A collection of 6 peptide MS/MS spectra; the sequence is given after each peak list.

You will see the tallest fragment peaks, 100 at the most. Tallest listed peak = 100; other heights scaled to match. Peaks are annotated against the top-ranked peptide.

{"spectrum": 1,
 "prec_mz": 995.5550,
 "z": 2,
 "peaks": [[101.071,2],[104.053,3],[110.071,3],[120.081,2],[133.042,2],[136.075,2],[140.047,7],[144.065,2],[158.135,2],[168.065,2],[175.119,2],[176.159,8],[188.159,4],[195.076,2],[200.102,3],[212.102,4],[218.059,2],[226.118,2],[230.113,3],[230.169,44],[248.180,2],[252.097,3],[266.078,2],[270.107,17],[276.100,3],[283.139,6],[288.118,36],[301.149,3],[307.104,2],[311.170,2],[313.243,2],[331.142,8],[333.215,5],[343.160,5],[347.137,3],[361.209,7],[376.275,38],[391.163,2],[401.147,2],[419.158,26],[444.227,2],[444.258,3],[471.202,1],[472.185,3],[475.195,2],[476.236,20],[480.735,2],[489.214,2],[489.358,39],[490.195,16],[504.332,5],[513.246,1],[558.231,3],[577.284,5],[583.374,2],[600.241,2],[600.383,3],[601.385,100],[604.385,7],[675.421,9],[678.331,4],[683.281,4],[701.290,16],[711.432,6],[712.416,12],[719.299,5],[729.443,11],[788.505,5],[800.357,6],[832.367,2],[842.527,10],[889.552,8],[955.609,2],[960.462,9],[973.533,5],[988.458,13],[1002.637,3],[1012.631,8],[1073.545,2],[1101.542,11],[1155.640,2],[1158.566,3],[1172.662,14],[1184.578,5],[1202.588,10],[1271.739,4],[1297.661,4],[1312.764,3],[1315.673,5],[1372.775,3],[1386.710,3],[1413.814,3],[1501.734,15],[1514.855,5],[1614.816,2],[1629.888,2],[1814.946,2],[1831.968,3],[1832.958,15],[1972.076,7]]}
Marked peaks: y1+ +K[TMT6plex] 376.275, y2+ +L 489.358, y3+ +D 604.385, y4+ +A 675.421, y5+ +I 788.505, y6+ +T 889.552, y7+ +I 1002.637, y11+ 1312.764, y12+ +T 1413.814, y13+ +T 1514.855, y14+ +D 1629.888, b1+ +[TMT6plex]-M 361.209, b2+ +D 476.236, b3+ +T 577.284, b4+ +T 678.331, b6+ +GD[Dehydrated] 832.367, b8+ +GV 988.458, b9+ +I 1101.542, b10+ +T 1202.588, b11+ +I 1315.673, b12+ +A 1386.710, b13+ +D 1501.734, b14+ +L 1614.816, b10-H2O+ 1184.578, b11-H2O+ 1297.661, a1+ 333.215, a8+ 960.462, a9+ 1073.545, M immonium 104.053, cleaved tag 230.169
ID: [TMT6plex]-MDTTGD[Dehydrated]GVITIADLK[TMT6plex], good, 85%
Calculated mass: 1989.0858 Da | Precursor mass error: +4.8 ppm | Residues the ladder does not order: G5-D6, G7-V8

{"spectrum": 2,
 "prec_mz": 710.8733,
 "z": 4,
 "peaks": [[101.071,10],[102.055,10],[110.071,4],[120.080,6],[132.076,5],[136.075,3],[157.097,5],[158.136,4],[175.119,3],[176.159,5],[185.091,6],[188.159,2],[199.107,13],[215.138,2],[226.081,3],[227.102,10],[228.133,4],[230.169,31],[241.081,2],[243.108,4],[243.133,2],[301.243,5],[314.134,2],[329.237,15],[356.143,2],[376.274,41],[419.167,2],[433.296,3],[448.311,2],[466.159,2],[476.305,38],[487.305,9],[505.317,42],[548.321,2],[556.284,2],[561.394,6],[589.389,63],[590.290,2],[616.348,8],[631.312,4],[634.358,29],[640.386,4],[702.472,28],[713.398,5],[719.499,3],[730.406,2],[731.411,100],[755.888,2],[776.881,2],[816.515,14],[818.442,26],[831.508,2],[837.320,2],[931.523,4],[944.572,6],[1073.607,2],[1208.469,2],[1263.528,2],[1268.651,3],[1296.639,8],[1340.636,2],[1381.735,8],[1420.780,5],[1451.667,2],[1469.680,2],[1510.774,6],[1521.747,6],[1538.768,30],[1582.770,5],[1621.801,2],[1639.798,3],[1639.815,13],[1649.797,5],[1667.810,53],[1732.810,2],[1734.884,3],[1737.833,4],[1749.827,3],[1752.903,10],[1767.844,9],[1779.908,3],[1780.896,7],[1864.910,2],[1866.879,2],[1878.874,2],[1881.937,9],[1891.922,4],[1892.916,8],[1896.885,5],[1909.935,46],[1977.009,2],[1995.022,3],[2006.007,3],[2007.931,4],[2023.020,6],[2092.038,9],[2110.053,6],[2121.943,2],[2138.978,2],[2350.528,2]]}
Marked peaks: y1+ +K[TMT6plex] 376.274, y2+ +E 505.317, y3+ +E 634.358, y4+ +P 731.411, y5+ +S 818.442, y6+ +I 931.523, y10+ 1469.680, y11+ +L 1582.770, y13+ +GQ 1767.844, y14+ +E 1896.885, y16+ +NQ 2138.978, b1+ +[TMT6plex]-V 329.237, b2+ +F 476.305, b3+ +I 589.389, b4+ +I 702.472, b5+ +N 816.515, b6+ +Q 944.572, b7+ +E 1073.607, b11+ 1538.768, b12+ +E 1667.810, b13+ +I 1780.896, b14+ +E 1909.935, b15+ +I 2023.020, b16+ +S 2110.053, y2-H2O+ 487.305, y3-H2O+ 616.348, y4-H2O+ 713.398, y10-H2O+ 1451.667, y13-H2O+ 1749.827, y14-H2O+ 1878.874, y15-NH3+ 2007.931, y16-NH3+ 2121.943, b11-NH3+ 1521.747, b12-H2O+ 1649.797, b14-H2O+ 1891.922, b14-NH3+ 1892.916, b15-NH3+ 2006.007, b16-H2O+ 2092.038, a1+ 301.243, a2+ 448.311, a3+ 561.394, a11+ 1510.774, a12+ 1639.815, a13+ 1752.903, a14+ 1881.937, a15+ 1995.022, internal-SP-CO 157.097, internal-SP 185.091, internal-PE-CO 199.107, internal-EI-CO 215.138, internal-PE 227.102, internal-IN 228.133, internal-NQ 243.108, internal-EI 243.133, internal-SPE 314.134, internal-PEE 356.143, Q immonium 101.071, E immonium 102.055, F immonium 120.080, cleaved tag 230.169
ID: [TMT6plex]-VFIINQEGQLEEIEISPEEK[TMT6plex] with a potassium ion in place of a proton (+37.956 Da) (unlocalised), good, 90%
Protein: Calponin-homology (CH) domain-containing protein (NEMVEDRAFT_v1g211305, A7SF38)

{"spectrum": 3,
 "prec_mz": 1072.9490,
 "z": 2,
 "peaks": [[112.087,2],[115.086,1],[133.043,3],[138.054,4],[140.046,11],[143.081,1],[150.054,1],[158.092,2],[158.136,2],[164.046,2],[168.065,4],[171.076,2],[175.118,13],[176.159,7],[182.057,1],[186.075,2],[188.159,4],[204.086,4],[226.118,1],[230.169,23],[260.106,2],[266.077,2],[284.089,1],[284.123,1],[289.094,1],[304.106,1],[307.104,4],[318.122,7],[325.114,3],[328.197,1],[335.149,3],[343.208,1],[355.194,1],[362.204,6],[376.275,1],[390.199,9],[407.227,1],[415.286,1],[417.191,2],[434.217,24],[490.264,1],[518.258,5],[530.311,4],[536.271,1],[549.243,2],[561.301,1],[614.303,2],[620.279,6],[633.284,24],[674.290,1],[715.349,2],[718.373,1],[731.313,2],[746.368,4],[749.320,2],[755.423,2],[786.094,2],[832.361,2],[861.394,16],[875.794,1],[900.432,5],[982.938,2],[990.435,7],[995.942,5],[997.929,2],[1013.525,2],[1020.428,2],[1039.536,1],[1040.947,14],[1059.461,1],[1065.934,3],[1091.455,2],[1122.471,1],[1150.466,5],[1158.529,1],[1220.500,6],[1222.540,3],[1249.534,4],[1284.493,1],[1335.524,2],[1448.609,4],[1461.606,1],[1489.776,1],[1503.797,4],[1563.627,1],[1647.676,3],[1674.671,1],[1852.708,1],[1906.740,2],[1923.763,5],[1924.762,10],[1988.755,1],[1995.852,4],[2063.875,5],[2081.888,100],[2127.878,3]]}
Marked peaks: y1+ +R 175.118, y2+ +C[Carbamidomethyl] 335.149, y3+ +V 434.217, y4+ +D 549.243, y5+ +A 620.279, y6+ +E 749.320, y10+ 1284.493, b1+ +[TMT6plex]-C[Carbamidomethyl] 390.199, b2+ +Q 518.258, b3+ +D 633.284, b4+ +I 746.368, b5+ +D 861.394, b6+ +E 990.435, b7+ +C[Carbamidomethyl] 1150.466, b8+ +V 1249.534, y1-NH3+ 158.092, y2-NH3+ 318.122, y3-NH3+ 417.191, y6-H2O+ 731.313, y7-CH4SO+ 832.361, y9-CH4SO+ 1091.455, y10-CH4SO+ 1220.500, y11-CH4SO+ 1335.524, y12-CH4SO+ 1448.609, y13-CH4SO+ 1563.627, b10-CH4SO+ 1461.606, b12-CH4SO+ 1647.676, a1+ 362.204, a2+ 490.264, a4+ 718.373, a7+ 1122.471, p-CH4SO++ 1040.947, R-NH3 immonium 112.087, C(cam) immonium 133.043, cleaved tag 230.169
ID: [TMT6plex]-C[Carbamidomethyl]QDIDEC[Carbamidomethyl]VM[Oxidation]EADVC[Carbamidomethyl]R, firm, 99%
Calculated mass: 2143.8846 Da | Precursor mass error: -0.5 ppm | Protein: Uncharacterized protein (NEMVEDRAFT_v1g212, A7SBZ1) | Residues the ladder does not order: none

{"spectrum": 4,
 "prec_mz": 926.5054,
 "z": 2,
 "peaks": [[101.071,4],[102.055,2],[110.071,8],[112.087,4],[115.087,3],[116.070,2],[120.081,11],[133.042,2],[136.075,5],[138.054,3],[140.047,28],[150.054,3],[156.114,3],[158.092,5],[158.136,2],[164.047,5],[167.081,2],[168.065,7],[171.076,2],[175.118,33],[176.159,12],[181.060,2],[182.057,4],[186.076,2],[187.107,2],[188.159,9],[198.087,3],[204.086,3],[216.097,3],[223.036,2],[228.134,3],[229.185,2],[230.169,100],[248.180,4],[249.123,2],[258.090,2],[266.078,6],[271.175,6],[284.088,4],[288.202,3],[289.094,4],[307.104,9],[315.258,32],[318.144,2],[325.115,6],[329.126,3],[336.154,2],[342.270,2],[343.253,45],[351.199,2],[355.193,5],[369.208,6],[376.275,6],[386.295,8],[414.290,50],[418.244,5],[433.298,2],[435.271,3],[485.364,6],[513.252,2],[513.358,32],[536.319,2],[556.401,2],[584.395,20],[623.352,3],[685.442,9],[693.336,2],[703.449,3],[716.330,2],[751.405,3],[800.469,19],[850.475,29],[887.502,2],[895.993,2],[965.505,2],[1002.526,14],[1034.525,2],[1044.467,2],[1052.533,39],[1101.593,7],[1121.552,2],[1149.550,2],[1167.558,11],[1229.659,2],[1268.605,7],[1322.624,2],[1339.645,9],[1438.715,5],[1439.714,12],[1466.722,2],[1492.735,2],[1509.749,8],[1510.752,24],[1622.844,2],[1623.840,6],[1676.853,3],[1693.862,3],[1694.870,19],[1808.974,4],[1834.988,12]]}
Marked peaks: y1+ +R 175.118, y2+ +L 288.202, y3+ +F 435.271, y4+ +T 536.319, y5+ +S 623.352, y6+ +Q 751.405, y7+ +V 850.475, y8+ +D 965.505, y9+ +S 1052.533, y10+ +N[Deamidated] 1167.558, y11+ +T 1268.605, y12+ +A 1339.645, y13+ +V 1438.715, y14+ +A 1509.749, b1+ +[TMT6plex]-I 343.253, b2+ +A 414.290, b3+ +V 513.358, b4+ +A 584.395, b5+ +T 685.442, b6+ +N[Deamidated] 800.469, b7+ +S 887.502, b8+ +D 1002.526, b9+ +V 1101.593, b10+ +Q 1229.659, y1-NH3+ 158.092, y2-NH3+ 271.175, y3-NH3+ 418.244, y9-H2O+ 1034.525, y10-H2O+ 1149.550, y12-NH3+ 1322.624, y14-NH3+ 1492.735, a1+ 315.258, a2+ 386.295, a3+ 485.364, a4+ 556.401, internal-QS-H2O 198.087, internal-QS 216.097, internal-VQ 228.134, internal-TF 249.123, internal-STF-H2O 318.144, internal-STF 336.154, Q immonium 101.071, R-NH3 immonium 112.087, F immonium 120.081, cleaved tag 230.169
ID: [TMT6plex]-IAVATN[Deamidated]SDVQSTFLR, firm, 99%
Calculated mass: 1850.9941 Da | Precursor mass error: +1.2 ppm | Protein: Uncharacterized protein (NEMVEDRAFT_v1g207295, A7S5X4) | Residues the ladder does not order: none

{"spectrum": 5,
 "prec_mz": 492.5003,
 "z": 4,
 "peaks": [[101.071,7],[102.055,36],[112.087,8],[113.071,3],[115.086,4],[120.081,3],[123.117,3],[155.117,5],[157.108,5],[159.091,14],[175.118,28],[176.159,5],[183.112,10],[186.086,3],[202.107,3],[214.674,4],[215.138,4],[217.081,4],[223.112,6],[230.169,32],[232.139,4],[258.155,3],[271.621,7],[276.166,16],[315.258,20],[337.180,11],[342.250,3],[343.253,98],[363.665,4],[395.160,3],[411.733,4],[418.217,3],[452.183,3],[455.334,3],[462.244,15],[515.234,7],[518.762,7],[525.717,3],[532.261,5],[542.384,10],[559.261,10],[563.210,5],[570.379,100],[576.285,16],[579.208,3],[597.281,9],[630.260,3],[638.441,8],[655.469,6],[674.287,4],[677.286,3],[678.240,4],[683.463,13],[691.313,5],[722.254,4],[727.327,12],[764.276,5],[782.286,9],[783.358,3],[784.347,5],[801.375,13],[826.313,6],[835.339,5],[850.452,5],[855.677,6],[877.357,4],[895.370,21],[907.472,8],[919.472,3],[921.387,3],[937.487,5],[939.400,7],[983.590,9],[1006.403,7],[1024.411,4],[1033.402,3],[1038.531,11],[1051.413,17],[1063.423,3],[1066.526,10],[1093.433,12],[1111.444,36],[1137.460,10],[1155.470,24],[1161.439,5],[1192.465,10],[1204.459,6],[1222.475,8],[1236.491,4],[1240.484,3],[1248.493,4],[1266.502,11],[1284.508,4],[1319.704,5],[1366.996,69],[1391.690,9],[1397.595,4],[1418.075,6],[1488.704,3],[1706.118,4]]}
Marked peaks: y1+ +R 175.118, y2+ +T 276.166, y3+ +W 462.244, y4+ +N 576.285, y5+ +D 691.313, y9++ 559.261, y10+ +E[Cation:Ca] 1284.508, y11+ +L 1397.595, b1+ +[TMT6plex]-L 343.253, b3+ +LN 570.379, b4+ +L 683.463, b5+ +E[Cation:Ca] 850.452, b6+ +S 937.487, b7+ +E 1066.526, b10+ +LPD 1391.690, y1-H2O+ 157.108, y2-H2O+ 258.155, y3-NH3++ 223.112, y5-NH3+ 674.287, y10-H2O+ 1266.502, b6-H2O+ 919.472, b11-NH3+ 1488.704, a1+ 315.258, a3+ 542.384, a4+ 655.469, a7+ 1038.531, E immonium 102.055, R-NH3 immonium 112.087, W immonium 159.091, cleaved tag 230.169
ID: [TMT6plex]-LLNLESELPDNWTR plus a calcium ion in place of two protons (+37.947 Da), site not determined, good, 90%
Protein: START domain-containing protein (NEMVEDRAFT_v1g240754, A7RUB3)

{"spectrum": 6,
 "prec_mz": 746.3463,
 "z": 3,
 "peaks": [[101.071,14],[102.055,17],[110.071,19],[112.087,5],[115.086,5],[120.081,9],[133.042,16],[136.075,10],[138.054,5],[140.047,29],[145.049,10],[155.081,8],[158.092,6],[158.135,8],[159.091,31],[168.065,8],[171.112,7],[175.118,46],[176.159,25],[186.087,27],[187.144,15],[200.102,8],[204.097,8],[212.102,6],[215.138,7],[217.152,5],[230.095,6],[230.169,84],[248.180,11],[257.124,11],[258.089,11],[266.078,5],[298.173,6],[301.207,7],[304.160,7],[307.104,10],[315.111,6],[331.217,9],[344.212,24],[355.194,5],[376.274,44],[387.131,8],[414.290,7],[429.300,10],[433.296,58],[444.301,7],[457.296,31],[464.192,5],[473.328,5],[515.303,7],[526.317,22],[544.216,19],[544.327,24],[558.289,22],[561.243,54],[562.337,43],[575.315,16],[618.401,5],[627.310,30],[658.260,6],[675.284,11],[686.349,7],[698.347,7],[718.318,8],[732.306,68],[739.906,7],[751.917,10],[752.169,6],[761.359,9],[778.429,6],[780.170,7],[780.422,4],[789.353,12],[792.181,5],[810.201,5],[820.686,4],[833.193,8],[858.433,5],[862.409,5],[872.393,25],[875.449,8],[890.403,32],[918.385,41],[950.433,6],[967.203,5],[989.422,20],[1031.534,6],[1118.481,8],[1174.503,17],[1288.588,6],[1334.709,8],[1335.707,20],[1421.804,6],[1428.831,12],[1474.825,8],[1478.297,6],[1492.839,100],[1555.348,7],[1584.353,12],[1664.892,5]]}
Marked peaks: y1+ +R 175.118, y2+ +E 304.160, y3+ +C[Carbamidomethyl] 464.192, y4+ +P 561.243, y5+ +N 675.284, y6+ +G 732.306, y7+ +W 918.385, y8+ +A 989.422, y10+ +GQ 1174.503, b1+ +[TMT6plex]-N 344.212, b2+ +L 457.296, y1-NH3+ 158.092, y4-NH3+ 544.216, y5-NH3+ 658.260, a2+ 429.300, internal-GQA 257.124, internal-PC[Carbamidomethyl]E 387.131, Q immonium 101.071, E immonium 102.055, R-NH3 immonium 112.087, C(cam) immonium 133.042, W immonium 159.091, cleaved tag 230.169
ID: [TMT6plex]-NLC[Carbamidomethyl]C[Carbamidomethyl]ATIGQAWGNPC[Carbamidomethyl]ER as its M+1 isotope, firm, 99%
Calculated mass: 2235.0186 Da | Protein: Uncharacterized protein (NEMVEDRAFT_v1g11770, A7SBY8) | Residues the ladder does not order: C3-I7, G8-Q9

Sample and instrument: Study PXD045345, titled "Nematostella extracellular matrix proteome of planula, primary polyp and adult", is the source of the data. Derived from Nematostella vectensis. Digestion protease: trypsin. Instrument used: Q Exactive.